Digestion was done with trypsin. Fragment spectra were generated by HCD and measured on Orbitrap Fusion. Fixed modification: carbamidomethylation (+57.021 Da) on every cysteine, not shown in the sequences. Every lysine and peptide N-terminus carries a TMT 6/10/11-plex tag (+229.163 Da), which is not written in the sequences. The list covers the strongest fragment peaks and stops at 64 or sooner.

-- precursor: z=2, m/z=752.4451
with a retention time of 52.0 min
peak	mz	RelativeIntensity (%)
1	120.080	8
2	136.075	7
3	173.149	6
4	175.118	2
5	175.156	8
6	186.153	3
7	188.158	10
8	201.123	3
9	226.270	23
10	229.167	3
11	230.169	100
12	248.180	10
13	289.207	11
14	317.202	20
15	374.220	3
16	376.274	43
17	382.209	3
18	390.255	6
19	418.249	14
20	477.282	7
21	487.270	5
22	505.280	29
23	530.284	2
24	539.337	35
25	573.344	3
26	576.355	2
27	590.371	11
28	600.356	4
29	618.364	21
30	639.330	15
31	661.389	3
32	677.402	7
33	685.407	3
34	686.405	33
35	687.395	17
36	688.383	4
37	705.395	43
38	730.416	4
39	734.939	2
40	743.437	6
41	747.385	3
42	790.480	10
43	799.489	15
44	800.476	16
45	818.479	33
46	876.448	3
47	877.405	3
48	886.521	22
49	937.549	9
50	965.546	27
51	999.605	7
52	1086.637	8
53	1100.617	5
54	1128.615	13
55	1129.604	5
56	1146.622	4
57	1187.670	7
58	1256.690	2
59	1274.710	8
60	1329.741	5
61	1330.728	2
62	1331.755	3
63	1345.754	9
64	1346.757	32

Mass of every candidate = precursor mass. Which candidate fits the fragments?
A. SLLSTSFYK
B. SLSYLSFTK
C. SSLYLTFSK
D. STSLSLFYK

STSLSLFYK (D). How many b and y ions does each candidate match? 8 for A, 4 for B, 4 for C and 15 for D.

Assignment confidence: 99%
Labelled peaks: 376.274 y1, 539.337 y2, 686.405 y3, 799.489 y4, 886.521 y5, 999.605 y6, 1086.637 y7, 317.202 b1, 418.249 b2, 505.280 b3, 618.364 b4, 705.395 b5, 818.479 b6, 965.546 b7, 1128.615 b8, 487.270 b3-H2O, 600.356 b4-H2O, 800.476 b6-H2O, 289.207 a1, 390.255 a2, 477.282 a3, 590.371 a4, 677.402 a5, 790.480 a6, 937.549 a7, 1100.617 a8, 743.437 precursor-H2O 2+, 201.123 int SL, 120.080 immonium F, 136.075 immonium Y, 230.169 tag ion